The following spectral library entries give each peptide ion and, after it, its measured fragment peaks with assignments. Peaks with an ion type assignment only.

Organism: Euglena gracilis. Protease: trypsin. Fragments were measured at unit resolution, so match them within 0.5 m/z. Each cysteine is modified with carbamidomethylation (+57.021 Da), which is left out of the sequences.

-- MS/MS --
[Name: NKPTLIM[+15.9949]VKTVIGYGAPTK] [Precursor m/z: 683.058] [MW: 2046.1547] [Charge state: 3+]
- 1007.55 | 68 [y10 M+1]
- 1006.54 | 215 [y10]
- 903.50 | 999 [y17²⁺]
- 854.48 | 61 [y16²⁺]
- 806.42 | 88 [y8]
- 747.41 | 81 [y14²⁺]
- 691.35 | 95 [y13²⁺]
- 678.03 | 80 [b12²⁺]
- 636.30 | 57 [y6]
- 634.33 | 104 [b18³⁺]
- 602.65 | 108 [y17³⁺]
- 554.30 | 97 [b5]
- 345.18 | 128 [y3]
- 248.12 | 67 [y2]
- 243.11 | 132 [b2]
Certainty: 99%

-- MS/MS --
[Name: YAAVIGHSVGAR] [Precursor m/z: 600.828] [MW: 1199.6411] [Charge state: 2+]
- 967.54 | 97 [y10 M+1]
- 966.55 | 179 [y10]
- 895.49 | 303 [y9]
- 799.42 | 59 [b8]
- 797.43 | 510 [y8 M+1]
- 796.42 | 941 [y8]
- 683.33 | 999 [y7]
- 626.31 | 372 [y6]
- 519.26 | 586 [y11²⁺]
- 490.24 | 149 [a5]
- 402.20 | 180 [y4]
- 377.20 | 130 [a4]
- 306.11 | 346 [b3]
Certainty: 99%

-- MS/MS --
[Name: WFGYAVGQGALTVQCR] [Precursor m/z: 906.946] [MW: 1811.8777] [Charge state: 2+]
- 1090.54 | 472 [y10 M+1]
- 1089.55 | 590 [y10]
- 1019.44 | 200 [b10-H2O]
- 966.51 | 236 [b9]
- 909.41 | 351 [b8]
- 904.45 | 394 [y8]
- 897.92 | 292 [precursor-H2O²⁺]
- 813.90 | 211 [y15²⁺]
- 724.32 | 999 [b6]
- 696.32 | 474 [a6]
- 663.30 | 386 [y5]
- 597.26 | 258 [a5]
- 562.24 | 294 [y4]
- 516.74 | 272 [y9²⁺]
- 463.17 | 259 [y3]
- 391.14 | 262 [b3]
Certainty: 99%

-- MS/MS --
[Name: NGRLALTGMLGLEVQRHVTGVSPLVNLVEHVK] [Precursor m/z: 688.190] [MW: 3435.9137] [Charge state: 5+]
- 1084.58 | 111 [b11]
- 974.03 | 140 [b18²⁺]
- 938.54 | 168 [y8 M+1]
- 937.53 | 339 [y8]
- 915.47 | 286 [b9 M+1]
- 914.47 | 705 [b9]
- 886.48 | 120 [a9]
- 839.46 | 668 [y7 M+1]
- 838.46 | 999 [y7]
- 834.45 | 334 [b24³⁺]
- 821.42 | 109 [y7-NH3]
- 784.43 | 389 [b8 M+1]
- 783.43 | 929 [b8]
- 764.40 | 547 [b22³⁺]
- 726.41 | 231 [b7]
- 725.42 | 229 [y6 M+1]
- 724.41 | 429 [y6]
- 625.35 | 316 [b6]
- 612.33 | 230 [y5 M+1]
- 611.33 | 795 [y5]
- 574.31 | 136 [y10²⁺]
- 512.26 | 707 [y4 or b5]
- 383.21 | 164 [y3]
- 366.15 | 146 [y3-NH3]
Certainty: 99%

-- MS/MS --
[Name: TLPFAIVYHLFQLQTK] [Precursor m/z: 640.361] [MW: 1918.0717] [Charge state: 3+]
- 1177.63 | 91 [y9]
- 1015.57 | 100 [y8 M+1]
- 1014.56 | 195 [y8]
- 877.49 | 103 [y7]
- 853.46 | 999 [y14²⁺]
- 804.43 | 319 [y13²⁺]
- 764.41 | 93 [y6]
- 731.39 | 486 [y12²⁺]
- 695.39 | 110 [y11²⁺]
- 651.82 | 80 [b11²⁺]
- 578.27 | 121 [b10²⁺]
- 568.96 | 951 [y14³⁺]
- 507.76 | 87 [y8²⁺]
- 489.28 | 106 [y4]
Certainty: 99%